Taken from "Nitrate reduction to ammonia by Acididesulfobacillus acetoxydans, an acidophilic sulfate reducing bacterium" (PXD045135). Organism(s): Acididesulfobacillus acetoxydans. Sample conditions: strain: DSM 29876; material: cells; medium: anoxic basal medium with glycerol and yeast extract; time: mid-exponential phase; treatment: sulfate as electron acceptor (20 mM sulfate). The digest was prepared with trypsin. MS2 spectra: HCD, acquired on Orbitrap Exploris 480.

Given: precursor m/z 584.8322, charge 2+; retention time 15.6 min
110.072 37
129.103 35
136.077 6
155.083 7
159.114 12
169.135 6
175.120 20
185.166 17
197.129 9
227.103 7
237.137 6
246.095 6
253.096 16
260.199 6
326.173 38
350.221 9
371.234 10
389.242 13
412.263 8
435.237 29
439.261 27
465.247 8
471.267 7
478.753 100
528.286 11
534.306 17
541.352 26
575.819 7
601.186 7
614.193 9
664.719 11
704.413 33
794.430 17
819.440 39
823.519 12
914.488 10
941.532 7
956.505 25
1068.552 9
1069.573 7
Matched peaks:
  175.12 y1
  541.35 y5
  704.41 y6
  819.44 y7
  956.51 y8
  478.75 y8(2+)
  528.29 y9(2+)
  350.22 b3
  465.25 b4
  185.17 a2
  575.82 prec-H2O(2+)
  155.08 internal PG
  237.14 internal VH
  253.10 internal HD
  110.07 Imm-H
  136.08 Imm-Y
Proposed sequence: IVHDYPGLVR
Match confidence: confident, 99%
Mods: none | Elemental formula: C54H85N15O14 | Calculated monoisotopic mass: 1167.6400 Da | Explained intensity: 53% | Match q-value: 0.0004 | From protein: N-acetylglucosamine-6-phosphate deacetylase (DEACI_2009, A0A8S0W901) | Protein positions: 181-190 | Measured neutral mass: 1167.650 Da | Order taken from the database: P6-V9